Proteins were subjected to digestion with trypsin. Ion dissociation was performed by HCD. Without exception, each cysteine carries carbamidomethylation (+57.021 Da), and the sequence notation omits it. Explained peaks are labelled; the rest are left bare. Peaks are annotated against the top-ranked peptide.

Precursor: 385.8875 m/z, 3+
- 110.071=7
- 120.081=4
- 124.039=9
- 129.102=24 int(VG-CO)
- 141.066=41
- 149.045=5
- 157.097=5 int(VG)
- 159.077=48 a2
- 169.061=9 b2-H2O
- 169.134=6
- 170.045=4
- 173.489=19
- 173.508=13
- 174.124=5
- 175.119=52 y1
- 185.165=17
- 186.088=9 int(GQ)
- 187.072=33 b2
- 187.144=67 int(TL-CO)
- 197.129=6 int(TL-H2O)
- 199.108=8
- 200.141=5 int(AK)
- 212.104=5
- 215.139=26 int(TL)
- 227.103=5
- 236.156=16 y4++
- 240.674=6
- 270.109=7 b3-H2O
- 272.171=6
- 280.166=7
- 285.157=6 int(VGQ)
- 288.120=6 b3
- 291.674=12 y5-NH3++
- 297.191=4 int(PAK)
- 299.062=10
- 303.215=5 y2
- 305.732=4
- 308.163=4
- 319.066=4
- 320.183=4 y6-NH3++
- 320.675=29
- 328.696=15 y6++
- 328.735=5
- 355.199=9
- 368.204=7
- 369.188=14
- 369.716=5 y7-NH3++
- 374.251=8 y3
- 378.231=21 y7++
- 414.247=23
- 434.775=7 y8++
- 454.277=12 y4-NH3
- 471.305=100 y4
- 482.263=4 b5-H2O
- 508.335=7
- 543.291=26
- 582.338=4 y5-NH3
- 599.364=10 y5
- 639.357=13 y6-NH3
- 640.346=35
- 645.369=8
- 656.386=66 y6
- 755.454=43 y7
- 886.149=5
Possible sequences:
1. GETLVGQPAKR [0.99]
Molecular formula: C49H86N16O16; Precursor mass error: -0.1 ppm; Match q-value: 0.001; Peptide ends: one end was not made by the enzyme